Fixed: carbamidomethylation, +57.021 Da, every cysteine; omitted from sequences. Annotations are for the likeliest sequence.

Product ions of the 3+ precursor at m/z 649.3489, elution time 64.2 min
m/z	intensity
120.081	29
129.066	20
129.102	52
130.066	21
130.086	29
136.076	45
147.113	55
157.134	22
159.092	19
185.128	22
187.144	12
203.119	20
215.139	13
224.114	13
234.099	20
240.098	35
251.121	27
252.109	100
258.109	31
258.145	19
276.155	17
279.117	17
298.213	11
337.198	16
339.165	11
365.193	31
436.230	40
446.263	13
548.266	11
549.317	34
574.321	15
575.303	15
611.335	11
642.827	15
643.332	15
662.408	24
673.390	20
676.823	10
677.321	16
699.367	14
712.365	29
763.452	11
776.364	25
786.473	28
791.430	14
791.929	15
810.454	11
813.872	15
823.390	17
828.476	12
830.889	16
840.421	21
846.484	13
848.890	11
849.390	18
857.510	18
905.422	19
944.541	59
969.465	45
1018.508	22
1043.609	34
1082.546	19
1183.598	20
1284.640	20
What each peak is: y1-H2O+ = 129.102, y2-NH3++ = 130.066, y1-NH3+ = 130.086, y1+ = 147.113, internal LA-CO = 157.134, internal LA = 185.128, internal LT-CO = 187.144, internal LT = 215.139, a3+ = 224.114, b3-H2O+ = 234.099, internal EQ-H2O = 240.098, b3+ = 252.109, internal EQ = 258.109, y2-H2O+ = 258.145, y2+ = 276.155, internal LAI = 298.213, a4+ = 337.198, b4+ = 365.193, b5+ = 436.230, y4+ = 446.263, b6+ = 549.317, y5+ = 575.303, y16+++ = 611.335, y11++ = 642.827, y11++ isotope = 643.332, y12++ = 699.367, y6+ = 712.365, b8+ = 763.452, y14++ = 791.430, y14++ isotope = 791.929, y7-NH3+ = 823.390, y7+ = 840.421, b9-H2O+ = 846.484, y8+ = 969.465, y9+ = 1082.546, y10+ = 1183.598, y11+ = 1284.640
Top hit: GGHLAILTTIEQHEAVEK, 99%
Modifications: none; Calculated mass: 1945.0269 Da; Matched intensity: 61%; Bonds covered: 15 of 17; Source protein: C-type lectin domain-containing protein (LOC127366840, A0A8C4DX03); Organism: Dicentrarchus labrax; Cleavage: one end was not made by the enzyme; Order taken from the database: A15-V16

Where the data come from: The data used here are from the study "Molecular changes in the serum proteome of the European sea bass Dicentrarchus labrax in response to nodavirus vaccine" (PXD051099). Source species: Dicentrarchus labrax. Sample details: material: blood serum. Digestion was done with trypsin. Note that the instrument was Orbitrap Exploris 480.